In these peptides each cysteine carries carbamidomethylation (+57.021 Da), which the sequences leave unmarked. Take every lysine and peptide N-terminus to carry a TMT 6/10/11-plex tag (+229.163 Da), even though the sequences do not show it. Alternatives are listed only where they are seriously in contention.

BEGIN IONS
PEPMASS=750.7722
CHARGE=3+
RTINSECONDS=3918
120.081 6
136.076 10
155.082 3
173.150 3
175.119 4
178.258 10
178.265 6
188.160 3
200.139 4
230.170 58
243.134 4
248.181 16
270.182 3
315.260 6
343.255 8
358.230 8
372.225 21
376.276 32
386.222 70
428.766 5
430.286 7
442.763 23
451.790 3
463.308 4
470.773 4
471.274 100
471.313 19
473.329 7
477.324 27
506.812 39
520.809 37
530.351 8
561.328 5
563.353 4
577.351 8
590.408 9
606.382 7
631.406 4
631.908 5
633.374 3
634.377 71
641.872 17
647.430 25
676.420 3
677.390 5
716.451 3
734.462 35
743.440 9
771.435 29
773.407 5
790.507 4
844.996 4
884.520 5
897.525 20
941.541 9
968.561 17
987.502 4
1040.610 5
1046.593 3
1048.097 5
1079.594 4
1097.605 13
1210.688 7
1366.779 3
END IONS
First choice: QLYHLGVIEAYSGLTK [99%]
Mods: only the fixed ones
Monoisotopic mass: 2249.2825 Da
Matched intensity: 76%
Cleavages seen: 15 of 15
Stretches of unproven order: none
Labelled peaks: imm Y (136.08), cleaved tag (230.17), internal IE (243.13), internal LGV (270.18), b1 (358.23), y1 (376.28), b4^2+ (386.22), b5^2+ (442.76), b6^2+ (471.27), b2 (471.31), y2 (477.32), b7^2+ (520.81), b8^2+ (577.35), y3 (590.41), a3 (606.38), b3 (634.38), b9^2+ (641.87), y4 (647.43), b10^2+ (677.39), y5-H2O (716.45), y5 (734.46), a4 (743.44), b4 (771.44), b5 (884.52), y6 (897.53), b6 (941.54), y7 (968.56), b7 (1040.61), y8-H2O (1079.59), y8 (1097.61), y9 (1210.69), y11 (1366.78)

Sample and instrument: The sample originates from Cricetulus griseus. Recorded for this sample: tmt channels: CHO-K1-IgG cells, CHL-YN-IgG cells, lung tissue (triplicates); fraction: 24. Digest: trypsin. Fragmentation: HCD; instrument: Orbitrap Fusion Lumos.